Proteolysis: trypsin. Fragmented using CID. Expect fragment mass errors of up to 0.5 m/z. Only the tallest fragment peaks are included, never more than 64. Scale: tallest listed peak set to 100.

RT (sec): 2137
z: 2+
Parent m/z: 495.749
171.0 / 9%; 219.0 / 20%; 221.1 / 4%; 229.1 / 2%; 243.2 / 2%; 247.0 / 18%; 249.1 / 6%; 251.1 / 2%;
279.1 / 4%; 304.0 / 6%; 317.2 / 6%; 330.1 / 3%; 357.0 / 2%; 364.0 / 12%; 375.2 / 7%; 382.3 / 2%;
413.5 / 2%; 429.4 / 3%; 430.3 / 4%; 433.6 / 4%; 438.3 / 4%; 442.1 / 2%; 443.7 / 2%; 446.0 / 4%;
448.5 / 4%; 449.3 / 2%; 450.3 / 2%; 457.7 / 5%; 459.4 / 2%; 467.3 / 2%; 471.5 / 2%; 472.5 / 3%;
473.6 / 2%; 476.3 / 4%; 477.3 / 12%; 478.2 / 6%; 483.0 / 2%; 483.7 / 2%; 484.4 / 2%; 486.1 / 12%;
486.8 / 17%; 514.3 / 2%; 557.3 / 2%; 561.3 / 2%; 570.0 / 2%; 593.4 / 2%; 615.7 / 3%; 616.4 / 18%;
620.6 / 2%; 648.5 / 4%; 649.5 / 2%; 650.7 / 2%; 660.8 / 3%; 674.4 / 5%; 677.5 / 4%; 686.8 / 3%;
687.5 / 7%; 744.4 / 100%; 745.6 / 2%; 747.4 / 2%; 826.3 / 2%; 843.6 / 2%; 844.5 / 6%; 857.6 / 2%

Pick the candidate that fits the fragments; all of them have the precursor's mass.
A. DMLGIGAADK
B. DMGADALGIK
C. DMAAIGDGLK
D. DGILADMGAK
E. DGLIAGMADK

B, namely DMGADALGIK.

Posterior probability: 0.99
Marked peaks:
744.4 → y8
219.0 → a2
616.4 → y6
247.0 → b2
486.8 → precursor-H2O++
364.0 → y8-H2O++
687.5 → y7
375.2 → b4
317.2 → y3
304.0 → b3
844.5 → b9
674.4 → b7
430.3 → y4
561.3 → b6
826.3 → b9-H2O
243.2 → y2-NH3
745.6 → y8 13C
857.6 → y9-H2O
229.1 → b2-H2O